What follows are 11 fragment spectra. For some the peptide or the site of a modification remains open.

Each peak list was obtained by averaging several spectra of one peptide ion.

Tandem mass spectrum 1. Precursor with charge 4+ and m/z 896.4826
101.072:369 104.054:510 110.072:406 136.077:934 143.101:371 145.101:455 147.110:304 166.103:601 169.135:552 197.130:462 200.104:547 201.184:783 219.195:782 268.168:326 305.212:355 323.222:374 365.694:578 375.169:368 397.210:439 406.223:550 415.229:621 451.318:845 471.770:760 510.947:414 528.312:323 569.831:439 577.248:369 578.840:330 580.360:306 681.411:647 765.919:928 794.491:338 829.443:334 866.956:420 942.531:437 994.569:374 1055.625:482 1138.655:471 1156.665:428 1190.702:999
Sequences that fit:
  (itraq8)-NSHSVIITPGYGMAVAQAQYPVAEITEK(itraq8)	90%
Peak labels:
| m/z | ion |
|---|---|
| 101.072 | imm. Q |
| 104.054 | imm. M |
| 110.072 | imm. H |
| 136.077 | imm. Y |
| 169.135 | int(PV-CO) |
| 197.130 | int(PV) |
| 200.104 | int(AQ) |
| 268.168 | int(PVA) |
| 305.212 | cleaved tag |
| 365.694 | b4++ |
| 375.169 | int(PGYG) |
| 397.210 | int(PVAE) |
| 406.223 | b5-H2O++ |
| 415.229 | b5++ |
| 451.318 | y1+ |
| 471.770 | b6++ |
| 528.312 | b7++ |
| 569.831 | b8-H2O++ |
| 577.248 | int(PGYGMA) |
| 578.840 | b8++ |
| 580.360 | y2+ |
| 681.411 | y3+ |
| 765.919 | b12++ |
| 794.491 | y4+ |
| 829.443 | b5+ |
| 866.956 | b14++ |
| 942.531 | b6+ |
| 994.569 | y6+ |
| 1055.625 | b7+ |
| 1138.655 | b8-H2O+ |
| 1156.665 | b8+ |
| 1190.702 | y8+ |

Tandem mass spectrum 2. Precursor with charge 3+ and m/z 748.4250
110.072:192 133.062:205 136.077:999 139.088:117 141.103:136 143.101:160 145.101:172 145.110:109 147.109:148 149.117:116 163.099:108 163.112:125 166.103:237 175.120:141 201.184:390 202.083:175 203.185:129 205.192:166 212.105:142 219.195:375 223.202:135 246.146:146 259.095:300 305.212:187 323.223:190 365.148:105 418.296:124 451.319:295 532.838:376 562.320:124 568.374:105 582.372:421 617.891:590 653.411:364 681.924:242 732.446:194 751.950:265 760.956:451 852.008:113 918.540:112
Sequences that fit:
  (itraq8)-K(itraq8)GGVNVAAGTGISNYIN	99%
Peak labels:
| m/z | ion |
|---|---|
| 133.062 | y1+ |
| 136.077 | imm. Y |
| 202.083 | int(SN) |
| 246.146 | y2+ |
| 305.212 | cleaved tag |
| 365.148 | int(SNY) |
| 532.838 | b5++ |
| 582.372 | b6++ |
| 617.891 | b7++ |
| 653.411 | b8++ |
| 681.924 | b9++ |
| 732.446 | b10++ |
| 751.950 | b11-H2O++ |
| 760.956 | b11++ |
| 852.008 | b13-H2O++ |

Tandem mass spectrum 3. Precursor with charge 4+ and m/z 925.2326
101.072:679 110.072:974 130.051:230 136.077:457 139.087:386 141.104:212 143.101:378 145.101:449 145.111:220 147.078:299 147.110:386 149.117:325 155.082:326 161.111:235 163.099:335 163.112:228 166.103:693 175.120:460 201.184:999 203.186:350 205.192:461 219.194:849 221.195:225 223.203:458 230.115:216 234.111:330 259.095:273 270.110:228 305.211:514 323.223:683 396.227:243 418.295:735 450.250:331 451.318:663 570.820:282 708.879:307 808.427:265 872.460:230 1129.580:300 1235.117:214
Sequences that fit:
  (itraq8)-LHSEQLQFEQAQTQQAAVQVPGIQTLGTQSQ	90%
Peak labels:
| m/z | ion |
|---|---|
| 101.072 | imm. Q |
| 110.072 | imm. H |
| 130.051 | y1-NH3+ |
| 147.078 | y1+ |
| 234.111 | y2+ |
| 305.211 | cleaved tag |
| 396.227 | int(PGIQ) |
| 418.295 | b1+ |
| 450.250 | b5++ |
| 570.820 | b7++ |
| 708.879 | b9++ |
| 808.427 | b11++ |
| 872.460 | b12++ |
| 1129.580 | y11+ |

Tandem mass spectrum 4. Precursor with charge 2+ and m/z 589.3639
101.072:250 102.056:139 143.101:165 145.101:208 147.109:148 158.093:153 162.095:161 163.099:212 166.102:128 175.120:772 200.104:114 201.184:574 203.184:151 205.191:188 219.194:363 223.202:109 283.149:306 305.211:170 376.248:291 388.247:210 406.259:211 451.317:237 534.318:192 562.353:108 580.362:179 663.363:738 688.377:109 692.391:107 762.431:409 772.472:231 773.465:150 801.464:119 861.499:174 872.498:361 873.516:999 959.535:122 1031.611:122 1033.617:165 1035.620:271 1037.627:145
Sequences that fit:
  (itraq8)-TAQSVLVR	90%
Peak labels:
| m/z | ion |
|---|---|
| 101.072 | imm. Q |
| 158.093 | y1-NH3+ |
| 175.120 | y1+ |
| 305.211 | cleaved tag |
| 406.259 | b1+ |
| 580.362 | prec-H2O++ |
| 692.391 | b4+ |
| 772.472 | y7+ |
| 773.465 | b5-H2O+ |

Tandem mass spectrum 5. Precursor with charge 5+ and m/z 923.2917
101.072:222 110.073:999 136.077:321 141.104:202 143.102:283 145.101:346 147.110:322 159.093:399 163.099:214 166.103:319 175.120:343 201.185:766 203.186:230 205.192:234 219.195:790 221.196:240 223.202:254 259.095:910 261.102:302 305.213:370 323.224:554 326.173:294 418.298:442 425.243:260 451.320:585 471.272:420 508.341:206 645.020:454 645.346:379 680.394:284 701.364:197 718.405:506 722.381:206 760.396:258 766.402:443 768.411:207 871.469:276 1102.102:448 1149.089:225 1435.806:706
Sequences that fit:
  (itraq8)-LFN(deam)NK(itraq8)PDEHLDYSNIPTVVFSHPPIGTVGLTEPQAR	80%
  (itraq8)-LFNN(deam)K(itraq8)PDEHLDYSNIPTVVFSHPPIGTVGLTEPQAR	5%
  (itraq8)-LFNNK(itraq8)PDEHLDYSN(deam)IPTVVFSHPPIGTVGLTEPQAR	5%
Same sequence; the site is what is uncertain.
Peak labels (top candidate):
| m/z | ion |
|---|---|
| 101.072 | imm. Q |
| 110.073 | imm. H |
| 136.077 | imm. Y |
| 175.120 | y1+ |
| 305.213 | cleaved tag |
| 418.298 | b1+ |
| 471.272 | y4+ |
| 645.020 | b11+++ |
| 645.346 | b11+++ M+1 |
| 680.394 | b3+ |
| 701.364 | y6+ |
| 718.405 | y14++ |
| 766.402 | b14+++ |
| 871.469 | y8+ |
| 1102.102 | y21++ |
| 1149.089 | b14++ |
| 1435.806 | y14+ |

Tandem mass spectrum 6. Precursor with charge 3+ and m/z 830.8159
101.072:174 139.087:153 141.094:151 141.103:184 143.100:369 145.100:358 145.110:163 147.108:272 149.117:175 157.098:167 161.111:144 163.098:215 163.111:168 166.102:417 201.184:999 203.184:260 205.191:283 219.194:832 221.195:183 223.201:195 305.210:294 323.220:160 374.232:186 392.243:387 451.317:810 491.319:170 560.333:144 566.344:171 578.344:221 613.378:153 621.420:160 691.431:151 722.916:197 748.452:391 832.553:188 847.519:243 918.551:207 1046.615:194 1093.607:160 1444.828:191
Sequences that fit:
  (itraq8)-SVSLGVAQPDAYK(itraq8)DK(itraq8)	99%
Peak labels:
| m/z | ion |
|---|---|
| 101.072 | imm. Q |
| 305.210 | cleaved tag |
| 392.243 | b1+ |
| 451.317 | y1+ |
| 491.319 | b2+ |
| 560.333 | b3-H2O+ |
| 566.344 | y2+ |
| 578.344 | b3+ |
| 691.431 | b4+ |
| 722.916 | y7++ |
| 748.452 | b5+ |
| 847.519 | b6+ |
| 918.551 | b7+ |
| 1046.615 | b8+ |
| 1444.828 | y7+ |

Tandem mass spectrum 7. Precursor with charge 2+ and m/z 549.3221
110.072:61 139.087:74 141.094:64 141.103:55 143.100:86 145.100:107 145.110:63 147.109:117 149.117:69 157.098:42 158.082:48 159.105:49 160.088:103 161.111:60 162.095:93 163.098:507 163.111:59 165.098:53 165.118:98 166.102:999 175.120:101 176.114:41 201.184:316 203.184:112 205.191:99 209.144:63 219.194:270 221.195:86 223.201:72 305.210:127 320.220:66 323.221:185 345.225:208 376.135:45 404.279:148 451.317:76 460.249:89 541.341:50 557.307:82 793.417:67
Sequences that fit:
  (itraq8)-VHPN(deam)GIR	99%
Peak labels:
| m/z | ion |
|---|---|
| 110.072 | imm. H |
| 175.120 | y1+ |
| 305.210 | cleaved tag |
| 345.225 | y3+ |
| 404.279 | b1+ |
| 460.249 | y4+ |
| 541.341 | b2+ |
| 557.307 | y5+ |
| 793.417 | b5-NH3+ |

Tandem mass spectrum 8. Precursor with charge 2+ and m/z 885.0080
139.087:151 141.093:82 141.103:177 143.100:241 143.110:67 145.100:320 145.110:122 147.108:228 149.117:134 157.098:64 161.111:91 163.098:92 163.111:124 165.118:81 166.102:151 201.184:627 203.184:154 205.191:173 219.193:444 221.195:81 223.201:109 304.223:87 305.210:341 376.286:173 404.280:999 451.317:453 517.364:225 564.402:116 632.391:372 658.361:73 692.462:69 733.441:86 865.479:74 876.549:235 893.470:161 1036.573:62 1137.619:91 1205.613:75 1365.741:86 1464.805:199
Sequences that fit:
  (itraq8)-VIDTC(cam)PSGALK(itraq8)	99%
Peak labels:
| m/z | ion |
|---|---|
| 305.210 | cleaved tag |
| 376.286 | a1+ |
| 404.280 | b1+ |
| 451.317 | y1+ |
| 517.364 | b2+ |
| 564.402 | y2+ |
| 632.391 | b3+ |
| 692.462 | y4+ |
| 733.441 | b4+ |
| 865.479 | a5+ |
| 876.549 | y6+ |
| 893.470 | b5+ |
| 1036.573 | y7+ |
| 1137.619 | y8+ |
| 1205.613 | b9+ |
| 1365.741 | y10+ |

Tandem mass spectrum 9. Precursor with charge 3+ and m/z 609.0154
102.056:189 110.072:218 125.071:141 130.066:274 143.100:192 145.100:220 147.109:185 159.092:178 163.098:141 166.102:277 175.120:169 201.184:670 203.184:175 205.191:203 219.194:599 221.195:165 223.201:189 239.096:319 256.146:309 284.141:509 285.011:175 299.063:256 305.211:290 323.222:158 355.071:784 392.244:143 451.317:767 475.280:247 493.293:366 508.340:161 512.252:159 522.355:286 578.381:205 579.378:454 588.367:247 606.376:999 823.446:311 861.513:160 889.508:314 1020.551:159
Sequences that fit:
  (itraq8)-STLPWIDEGAK(itraq8)	99%
Peak labels:
| m/z | ion |
|---|---|
| 102.056 | imm. E |
| 159.092 | imm. W |
| 305.211 | cleaved tag |
| 392.244 | b1+ |
| 451.317 | y1+ |
| 475.280 | b2-H2O+ |
| 493.293 | b2+ |
| 512.252 | int(PWID) |
| 522.355 | y2+ |
| 578.381 | a3+ |
| 579.378 | y3+ |
| 588.367 | b3-H2O+ |
| 606.376 | b3+ |
| 823.446 | y5+ |
| 861.513 | a5+ |
| 889.508 | b5+ |

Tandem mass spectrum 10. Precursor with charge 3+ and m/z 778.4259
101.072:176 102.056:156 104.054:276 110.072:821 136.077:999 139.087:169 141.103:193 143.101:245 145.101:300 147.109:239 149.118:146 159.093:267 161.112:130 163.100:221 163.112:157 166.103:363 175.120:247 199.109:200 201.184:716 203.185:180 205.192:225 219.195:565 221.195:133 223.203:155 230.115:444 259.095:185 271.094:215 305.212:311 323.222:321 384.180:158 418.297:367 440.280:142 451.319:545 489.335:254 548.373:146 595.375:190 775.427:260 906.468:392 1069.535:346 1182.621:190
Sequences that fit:
  (itraq8)-LADGGGMYLLINTN(deam)GSK(itraq8)	85%
  (itraq8)-LADGGGMYLLIN(deam)TNGSK(itraq8)	10%
Same sequence; the site is what is uncertain.
Peak labels (top candidate):
| m/z | ion |
|---|---|
| 104.054 | imm. M |
| 136.077 | imm. Y |
| 305.212 | cleaved tag |
| 418.297 | b1+ |
| 451.319 | y1+ |
| 489.335 | b2+ |
| 595.375 | y3+ |
| 775.427 | b6+ |
| 906.468 | b7+ |
| 1069.535 | b8+ |
| 1182.621 | b9+ |

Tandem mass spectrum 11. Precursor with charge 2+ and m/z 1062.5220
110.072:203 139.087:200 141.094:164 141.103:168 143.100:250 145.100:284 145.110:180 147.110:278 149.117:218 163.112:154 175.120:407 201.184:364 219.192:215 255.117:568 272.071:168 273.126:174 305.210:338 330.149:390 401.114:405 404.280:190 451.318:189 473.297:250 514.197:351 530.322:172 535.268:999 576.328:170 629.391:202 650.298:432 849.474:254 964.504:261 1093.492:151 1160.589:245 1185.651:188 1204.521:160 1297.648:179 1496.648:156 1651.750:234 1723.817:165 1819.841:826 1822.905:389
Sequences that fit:
  (itraq8)-PAGVLC(cam)ELTNDDGTMAR	90%
Peak labels:
| m/z | ion |
|---|---|
| 175.120 | y1+ |
| 305.210 | cleaved tag |
| 473.297 | b2+ |
| 530.322 | b3+ |
| 535.268 | y5+ |
| 629.391 | b4+ |
| 650.298 | y6+ |
| 1093.492 | y10+ |
| 1204.521 | y11-H2O+ |
| 1651.750 | y15+ |

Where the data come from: Species: Escherichia coli. Fragmentation was carried out by HCD.